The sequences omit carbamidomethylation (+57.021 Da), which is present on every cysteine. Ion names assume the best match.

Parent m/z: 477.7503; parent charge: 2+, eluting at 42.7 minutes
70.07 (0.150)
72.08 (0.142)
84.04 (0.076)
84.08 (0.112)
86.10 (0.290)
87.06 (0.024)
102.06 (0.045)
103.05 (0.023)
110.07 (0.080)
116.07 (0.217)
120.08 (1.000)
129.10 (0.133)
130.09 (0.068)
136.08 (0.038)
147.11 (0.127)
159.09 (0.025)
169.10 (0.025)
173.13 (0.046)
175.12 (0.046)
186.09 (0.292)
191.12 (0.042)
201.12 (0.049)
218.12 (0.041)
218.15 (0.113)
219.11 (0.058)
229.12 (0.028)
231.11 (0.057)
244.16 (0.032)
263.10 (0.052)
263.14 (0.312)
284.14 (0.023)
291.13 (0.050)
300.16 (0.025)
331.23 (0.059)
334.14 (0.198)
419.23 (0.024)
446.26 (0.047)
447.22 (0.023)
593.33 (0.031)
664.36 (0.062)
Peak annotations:
- K-NH3 immonium, 84.08
- L/I immonium, 86.10
- F immonium, 120.08
- y1-H2O, 129.10
- y1-NH3, 130.09
- y1, 147.11
- internal AF-CO, 191.12
- y2-NH3, 201.12
- y2, 218.15
- internal AF, 219.11
- internal DL, 229.12
- internal FD, 263.10
- a2, 263.14
- b2, 291.13
- internal DLA, 300.16
- y3, 331.23
- internal AFD, 334.14
- y4, 446.26
- y5, 593.33
- y6, 664.36
First choice: FE(me)AFDLAK (confidence 0.90)
Mods: methylation on E2 | Monoisotopic mass: 953.4858 Da | Matched intensity: 67% | Bonds covered: 6 of 7 | Observed mass: 953.486 Da | Stretches of unproven order: F1-E2

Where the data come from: Proteins were cut into peptides with trypsin. The fragments were produced by HCD.